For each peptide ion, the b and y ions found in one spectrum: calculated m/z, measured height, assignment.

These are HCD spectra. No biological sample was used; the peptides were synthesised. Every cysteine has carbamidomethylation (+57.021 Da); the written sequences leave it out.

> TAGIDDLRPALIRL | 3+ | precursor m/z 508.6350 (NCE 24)
173.09 | 17 (b2)
230.11 | 4 (b3)
343.20 | 1 (b4)
476.33 | 13 (y8²⁺)
533.84 | 3 (y9²⁺)
591.35 | 20 (y10²⁺)
647.90 | 5 (y11²⁺)
676.41 | 100 (y12²⁺)
682.46 | 1 (y6)
711.92 | 13 (y13²⁺)

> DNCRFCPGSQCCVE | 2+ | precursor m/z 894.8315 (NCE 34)
148.06 | 8 (y1)
247.13 | 12 (y2)
390.11 | 2 (b3)
407.16 | 8 (y3)
504.19 | 12 (b8²⁺)
546.21 | 20 (b4)
547.71 | 7 (b9²⁺)
567.19 | 6 (y4)
611.74 | 6 (b10²⁺)
691.76 | 8 (b11²⁺)
693.28 | 15 (b5)
700.28 | 2 (y11²⁺)
853.31 | 100 (b6)
936.35 | 26 (y8)
950.36 | 4 (b7)
1007.38 | 18 (b8)
1094.41 | 16 (b9)
1222.47 | 17 (b10)
1382.50 | 3 (b11)

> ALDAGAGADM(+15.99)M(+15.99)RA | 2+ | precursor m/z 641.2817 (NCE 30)
185.13 | 46 (b2)
300.16 | 100 (b3)
371.19 | 16 (b4)
392.16 | 10 (y7²⁺)
393.19 | 5 (y3)
427.68 | 11 (y8²⁺)
428.21 | 14 (b5)
456.19 | 19 (y9²⁺)
491.71 | 12 (y10²⁺)
499.25 | 11 (b6)
540.23 | 20 (y4)
549.22 | 8 (y11²⁺)
556.27 | 4 (b7)
655.25 | 23 (y5)
726.29 | 15 (y6)
783.31 | 100 (y7)
854.35 | 40 (y8)
911.37 | 82 (y9)
982.41 | 24 (y10)
1097.44 | 41 (y11)

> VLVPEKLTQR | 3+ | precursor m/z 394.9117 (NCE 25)
213.16 | 24 (b2)
312.23 | 1 (b3)
323.21 | 2 (y5²⁺)
387.73 | 2 (y6²⁺)
404.23 | 4 (y3)
436.25 | 100 (y7²⁺)
485.79 | 40 (y8²⁺)
517.31 | 6 (y4)
542.33 | 4 (y9²⁺)
645.40 | 6 (y5)
774.45 | 4 (y6)
871.50 | 4 (y7)

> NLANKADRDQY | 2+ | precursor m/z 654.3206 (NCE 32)
182.08 | 33 (y1)
228.13 | 100 (b2)
299.17 | 48 (b3)
310.14 | 19 (y2)
413.21 | 10 (b4)
448.22 | 13 (y7²⁺)
499.75 | 34 (b9²⁺)
505.24 | 35 (y8²⁺)
540.76 | 72 (y9²⁺)
563.78 | 29 (b10²⁺)
581.27 | 30 (y4)
597.30 | 37 (y10²⁺)
612.35 | 12 (b6)
696.29 | 34 (y5)
727.37 | 6 (b7)
767.33 | 99 (y6)
895.43 | 47 (y7)
998.50 | 10 (b9)
1009.47 | 87 (y8)
1080.51 | 91 (y9)